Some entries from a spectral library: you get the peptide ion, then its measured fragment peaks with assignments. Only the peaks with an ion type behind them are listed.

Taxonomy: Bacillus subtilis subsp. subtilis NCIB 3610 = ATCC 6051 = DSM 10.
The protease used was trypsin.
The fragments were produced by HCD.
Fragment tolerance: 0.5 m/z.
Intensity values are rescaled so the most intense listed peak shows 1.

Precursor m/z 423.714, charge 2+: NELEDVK
[
216.15 | 0.44 a2
226.12 | 0.23 b2-H2O
228.20 | 0.12 y2-H2O
244.14 | 0.33 b2
246.16 | 1.00 y2
340.08 | 0.06 b3-NH3
357.17 | 0.08 b3
361.16 | 0.34 y3
490.17 | 0.66 y4
491.11 | 0.10 y4+i
603.19 | 0.69 y5
604.12 | 0.18 y5+i
714.30 | 0.06 y6-H2O
732.31 | 0.16 y6
733.31 | 0.06 y6+i
]
Probability correct: 99%